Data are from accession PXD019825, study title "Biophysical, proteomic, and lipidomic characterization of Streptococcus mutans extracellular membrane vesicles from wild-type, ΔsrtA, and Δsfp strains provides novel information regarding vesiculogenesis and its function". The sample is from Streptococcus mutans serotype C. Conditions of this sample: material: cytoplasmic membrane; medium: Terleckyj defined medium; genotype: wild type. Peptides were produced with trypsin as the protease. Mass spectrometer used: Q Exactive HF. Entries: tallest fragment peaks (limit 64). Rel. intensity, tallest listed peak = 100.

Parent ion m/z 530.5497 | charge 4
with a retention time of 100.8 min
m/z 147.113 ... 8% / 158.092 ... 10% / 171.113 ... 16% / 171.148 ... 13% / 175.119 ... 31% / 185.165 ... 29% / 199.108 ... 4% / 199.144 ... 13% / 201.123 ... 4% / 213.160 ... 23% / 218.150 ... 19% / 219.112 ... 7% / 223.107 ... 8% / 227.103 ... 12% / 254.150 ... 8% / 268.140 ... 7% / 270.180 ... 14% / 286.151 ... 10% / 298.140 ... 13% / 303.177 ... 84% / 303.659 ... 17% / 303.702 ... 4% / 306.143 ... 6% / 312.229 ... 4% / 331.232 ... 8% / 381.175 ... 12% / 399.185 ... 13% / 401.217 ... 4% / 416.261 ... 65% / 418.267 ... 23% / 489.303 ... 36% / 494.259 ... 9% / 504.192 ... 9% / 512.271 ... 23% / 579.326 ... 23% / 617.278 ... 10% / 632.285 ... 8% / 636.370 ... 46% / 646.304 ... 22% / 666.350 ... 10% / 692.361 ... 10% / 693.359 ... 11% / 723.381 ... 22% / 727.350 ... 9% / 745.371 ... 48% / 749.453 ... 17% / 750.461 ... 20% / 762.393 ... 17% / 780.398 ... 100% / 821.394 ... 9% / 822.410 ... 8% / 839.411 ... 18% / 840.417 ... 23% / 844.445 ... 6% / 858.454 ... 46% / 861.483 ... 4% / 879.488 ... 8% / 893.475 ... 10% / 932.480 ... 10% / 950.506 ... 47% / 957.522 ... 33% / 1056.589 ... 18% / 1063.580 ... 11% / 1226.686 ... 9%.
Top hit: IKSDSDVLVVIGIGGSYLGAR (confidence 0.99)
Mods: none; Elemental formula: C94H159N25O30; Error: +0.6 ppm; Share of listed intensity explained: 62%; Cleavages seen: 14 of 20; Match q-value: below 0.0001; Taxon: Streptococcus mutans; Residues whose order the peaks leave open: I1-D6, G19-A20
Assigned peaks:
y1 175.119
y3 303.177
y4 416.261
y5 579.326
y6 666.350
y7 723.381
y8 780.398
y9 893.475
y10 950.506
y11 1063.580
b6 646.304
b7 745.371
b8 858.454
b9 957.522
b10 1056.589
b12 1226.686
y1-NH3 158.092
y3-NH3 286.151
y8-H2O 762.393
y10-H2O 932.480
b7-H2O 727.350
internal IG 171.113
internal VV-CO 171.148
internal VL-CO 185.165
internal VV 199.144
internal VL 213.160
internal VIG 270.180
internal VLV 312.229